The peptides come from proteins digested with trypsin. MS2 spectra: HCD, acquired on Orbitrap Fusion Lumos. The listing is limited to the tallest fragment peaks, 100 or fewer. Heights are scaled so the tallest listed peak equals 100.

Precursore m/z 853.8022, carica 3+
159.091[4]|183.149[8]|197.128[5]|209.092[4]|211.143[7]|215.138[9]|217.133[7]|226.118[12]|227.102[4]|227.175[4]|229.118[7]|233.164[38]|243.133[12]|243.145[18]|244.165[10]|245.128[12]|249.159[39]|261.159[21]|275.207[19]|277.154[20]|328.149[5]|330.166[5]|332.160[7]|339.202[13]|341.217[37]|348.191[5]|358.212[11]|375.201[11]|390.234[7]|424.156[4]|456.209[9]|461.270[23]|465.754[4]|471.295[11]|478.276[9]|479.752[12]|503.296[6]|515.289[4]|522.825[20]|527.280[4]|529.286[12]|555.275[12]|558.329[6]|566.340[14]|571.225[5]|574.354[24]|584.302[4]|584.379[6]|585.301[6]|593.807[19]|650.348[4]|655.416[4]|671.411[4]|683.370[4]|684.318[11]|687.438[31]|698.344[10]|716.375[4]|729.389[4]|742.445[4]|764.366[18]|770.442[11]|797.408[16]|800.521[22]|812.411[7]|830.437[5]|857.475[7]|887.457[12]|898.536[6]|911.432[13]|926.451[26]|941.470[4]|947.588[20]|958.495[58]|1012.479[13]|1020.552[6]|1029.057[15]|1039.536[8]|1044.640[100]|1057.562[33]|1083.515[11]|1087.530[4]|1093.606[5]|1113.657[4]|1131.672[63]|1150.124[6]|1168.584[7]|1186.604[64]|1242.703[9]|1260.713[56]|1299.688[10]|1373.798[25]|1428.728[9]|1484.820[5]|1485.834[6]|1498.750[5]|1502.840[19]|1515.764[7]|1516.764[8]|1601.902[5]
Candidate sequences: {"FINKPETGAVELESPFILLADKK": 0.99}
Formula: C119H191N27O35
Calculated monoisotopic mass: 2558.3996 Da
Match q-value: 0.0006
Precursor neutral mass: 2558.385 Da
Specificity: one end was not made by the enzyme
Order not shown by the fragments: F1-I2, P5-E6
Annotated peaks: y2 +KK at 275.21; y3 +D at 390.23; y4 +A at 461.27; y5 +L at 574.35; y6 +L at 687.44; y7 +I at 800.52; y8 +F at 947.59; y9 +P at 1044.64; y9²⁺ at 522.83; y10 +S at 1131.67; y10²⁺ at 566.34; y11 +E at 1260.71; y12 +L at 1373.80; y13 +E at 1502.84; y14 +V at 1601.90; y19²⁺ at 1029.06; y21²⁺ +NK at 1150.12; b2 +FI at 261.16; b3 +N at 375.20; b4 +K at 503.30; b6 +PE at 729.39; b7 +T at 830.44; b8 +G at 887.46; b9 +A at 958.50; b9²⁺ at 479.75; b10 +V at 1057.56; b10²⁺ at 529.29; b11 +E at 1186.60; b11²⁺ at 593.81; b12 +L at 1299.69; b12²⁺ at 650.35; b13 +E at 1428.73; b14 +S at 1515.76; y10-H2O at 1113.66; y11-H2O at 1242.70; y13-H2O at 1484.82; y19-NH3²⁺ at 1020.55; b9-NH3 at 941.47; a2 at 233.16; internal PE-H2O at 209.09; internal EL-CO at 215.14; internal PF-CO at 217.13; internal PE at 227.10; internal IL at 227.18; internal VE at 229.12; internal EL at 243.13; internal NK at 243.15; internal PF at 245.13; internal PET at 328.15; internal LES at 330.17; internal SPF at 332.16; internal PFI at 358.21; internal PETGA at 456.21; internal PFIL at 471.30; internal PETGAV at 555.28; internal PFILL at 584.38; internal PFILLA at 655.42; y13-H2O isotope at 1485.83; b14 isotope at 1516.76